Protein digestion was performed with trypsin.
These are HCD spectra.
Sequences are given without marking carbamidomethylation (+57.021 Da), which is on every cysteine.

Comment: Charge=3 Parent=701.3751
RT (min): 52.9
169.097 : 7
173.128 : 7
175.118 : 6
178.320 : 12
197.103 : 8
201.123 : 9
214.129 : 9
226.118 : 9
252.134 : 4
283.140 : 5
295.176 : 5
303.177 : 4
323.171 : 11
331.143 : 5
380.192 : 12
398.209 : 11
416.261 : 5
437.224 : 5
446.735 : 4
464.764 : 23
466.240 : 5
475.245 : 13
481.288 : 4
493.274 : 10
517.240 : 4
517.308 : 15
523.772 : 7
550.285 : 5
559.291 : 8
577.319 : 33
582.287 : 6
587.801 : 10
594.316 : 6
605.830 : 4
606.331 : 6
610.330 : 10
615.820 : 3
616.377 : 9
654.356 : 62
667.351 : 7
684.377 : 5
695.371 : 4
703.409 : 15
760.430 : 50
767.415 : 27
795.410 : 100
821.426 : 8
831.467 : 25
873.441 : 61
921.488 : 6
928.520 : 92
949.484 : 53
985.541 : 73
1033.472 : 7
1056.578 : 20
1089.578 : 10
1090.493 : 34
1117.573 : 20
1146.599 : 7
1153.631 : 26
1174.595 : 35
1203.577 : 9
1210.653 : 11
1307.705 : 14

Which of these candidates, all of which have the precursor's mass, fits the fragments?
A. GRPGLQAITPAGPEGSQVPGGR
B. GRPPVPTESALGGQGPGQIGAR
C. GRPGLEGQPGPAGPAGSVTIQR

Answer: C
In terms of matched b and y ions, the counts are 3 for A, 6 for B and 33 for C.

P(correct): 0.99
Fragment assignments: 169.097 = internal-PA, 175.118 = y1, 197.103 = b2-NH3, 214.129 = b2, 226.118 = internal-QP, 252.134 = internal-PGP, 283.140 = internal-GQP, 303.177 = y2, 323.171 = internal-PGPA, 380.192 = internal-QPGP, 398.209 = b8^2, 416.261 = y3, 446.735 = b9^2, 464.764 = y9^2, 466.240 = b10-H2O^2, 475.245 = b10^2, 481.288 = b5, 493.274 = y10^2, 517.308 = y4, 523.772 = b11^2, 550.285 = b12-H2O^2, 559.291 = b12^2, 577.319 = y12^2, 582.287 = internal-PGLEGQ, 587.801 = b13^2, 605.830 = y13^2, 606.331 = y13^2 isotope, 610.330 = b6, 616.377 = y5, 654.356 = y14^2, 667.351 = b7, 695.371 = parent-H2O^3, 703.409 = y6, 760.430 = y7, 767.415 = a8, 795.410 = b8, 831.467 = y8, 921.488 = a10, 928.520 = y9, 949.484 = b10, 985.541 = y10, 1056.578 = y11, 1089.578 = a12, 1117.573 = b12, 1146.599 = a13, 1153.631 = y12, 1174.595 = b13, 1210.653 = y13, 1307.705 = y14
Apparently also in the isolation window: SIIGCPSATGVADR, 2+, precursor 702.35. Ions: 201.123 = b2, 873.441 = y9, 1033.472 = y10, 1090.493 = y11, 1203.577 = y12